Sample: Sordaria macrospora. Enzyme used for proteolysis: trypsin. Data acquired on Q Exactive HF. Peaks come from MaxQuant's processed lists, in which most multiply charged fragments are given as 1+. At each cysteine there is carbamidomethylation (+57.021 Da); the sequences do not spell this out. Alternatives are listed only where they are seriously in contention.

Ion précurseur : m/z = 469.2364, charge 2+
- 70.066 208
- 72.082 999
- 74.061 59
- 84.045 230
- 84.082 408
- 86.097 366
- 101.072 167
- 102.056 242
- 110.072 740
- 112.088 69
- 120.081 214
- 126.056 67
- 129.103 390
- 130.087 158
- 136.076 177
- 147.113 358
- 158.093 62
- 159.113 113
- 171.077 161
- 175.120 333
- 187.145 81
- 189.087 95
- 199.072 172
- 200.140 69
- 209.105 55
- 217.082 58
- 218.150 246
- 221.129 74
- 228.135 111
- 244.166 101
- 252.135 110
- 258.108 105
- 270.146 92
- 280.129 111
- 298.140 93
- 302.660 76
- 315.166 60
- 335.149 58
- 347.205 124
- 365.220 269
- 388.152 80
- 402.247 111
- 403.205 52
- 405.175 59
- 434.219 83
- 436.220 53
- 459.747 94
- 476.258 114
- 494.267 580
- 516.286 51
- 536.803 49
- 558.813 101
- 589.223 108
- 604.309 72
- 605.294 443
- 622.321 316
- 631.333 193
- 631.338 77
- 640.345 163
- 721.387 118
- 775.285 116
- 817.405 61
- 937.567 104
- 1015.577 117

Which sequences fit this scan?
{"ESVQEFAK": "99%"}

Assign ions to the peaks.
72.082 → immonium V
84.045 → immonium E-H2O
84.082 → immonium K-NH3
101.072 → immonium Q
102.056 → a1
120.081 → immonium F
129.103 → y1-H2O
130.087 → y1-NH3
147.113 → y1
189.087 → a2
199.072 → b2-H2O
200.140 → y2-H2O
217.082 → b2
218.150 → y2
228.135 → internal VQ
258.108 → internal QE
298.140 → b3-H2O
302.660 → y5-H2O^2
315.166 → internal SVQ
365.220 → y3
405.175 → internal QEF
604.309 → y5-H2O
605.294 → y5-NH3
622.321 → y5
721.387 → y6

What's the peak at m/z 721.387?
m/z 721.387, ion y6, the last 6 residues (VQEFAK), charge 1+.

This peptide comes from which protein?
Alanine--tRNA ligase (ALA1, A0A8S8ZG11), residues 604 to 611.